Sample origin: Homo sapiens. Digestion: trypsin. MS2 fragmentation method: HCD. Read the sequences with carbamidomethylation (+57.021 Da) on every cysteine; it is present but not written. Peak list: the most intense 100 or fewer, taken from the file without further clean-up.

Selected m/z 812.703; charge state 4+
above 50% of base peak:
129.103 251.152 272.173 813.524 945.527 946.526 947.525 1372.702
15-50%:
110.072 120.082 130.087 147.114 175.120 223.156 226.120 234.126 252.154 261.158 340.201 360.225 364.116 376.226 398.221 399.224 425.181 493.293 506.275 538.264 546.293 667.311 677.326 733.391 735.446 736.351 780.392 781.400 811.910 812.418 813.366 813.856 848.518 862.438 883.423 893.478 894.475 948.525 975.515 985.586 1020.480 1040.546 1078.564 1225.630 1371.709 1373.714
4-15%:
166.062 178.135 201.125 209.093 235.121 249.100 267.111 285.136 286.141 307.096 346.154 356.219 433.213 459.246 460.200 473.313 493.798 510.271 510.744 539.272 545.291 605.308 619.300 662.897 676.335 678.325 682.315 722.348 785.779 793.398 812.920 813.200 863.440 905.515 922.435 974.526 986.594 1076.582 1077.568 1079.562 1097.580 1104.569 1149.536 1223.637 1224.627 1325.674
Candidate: ASEHLELIFGLDLKEVEPNKHIYVLVNK (confidence 0.99)
Mods: none | Molecular formula: C150H239N37O43 | Monoisotopic mass: 3246.7652 Da | Matched intensity: 33% | Bond coverage: 17 of 27 | From protein: Melanoma-associated antigen B10 (MAGEB10, Q96LZ2) | Location: 156-183 | Order not fixed by the main ion series: A1-H4, L11-D12, K14-E17, P18-K20, Y23-V24
Fragment assignments: 147.114 is y1, 261.158 is y2, 360.225 is y3, 473.313 is y4, 735.446 is y6, 848.518 is y7, 985.586 is y8, 493.293 is y8(2+), 662.897 is y11(2+), 905.515 is y15(2+), 785.779 is y20(3+), 425.181 is b4, 538.264 is b5, 667.311 is b6, 780.392 is b7, 893.478 is b8, 1040.546 is b9, 1097.580 is b10, 1325.674 is b12, 129.103 is y1-H2O, 130.087 is y1-NH3, 510.271 is a5, 286.141 is int GLD, 340.201 is int PNK, 356.219 is int LEL, 376.226 is int IYV, 399.224 is int GLDL, 433.213 is int FGLD, 110.072 is imm H, 120.082 is imm F, 493.798 is y8(2+) M+1, 781.400 is b7 M+1, 894.475 is b8 M+1, 986.594 is y8 M+1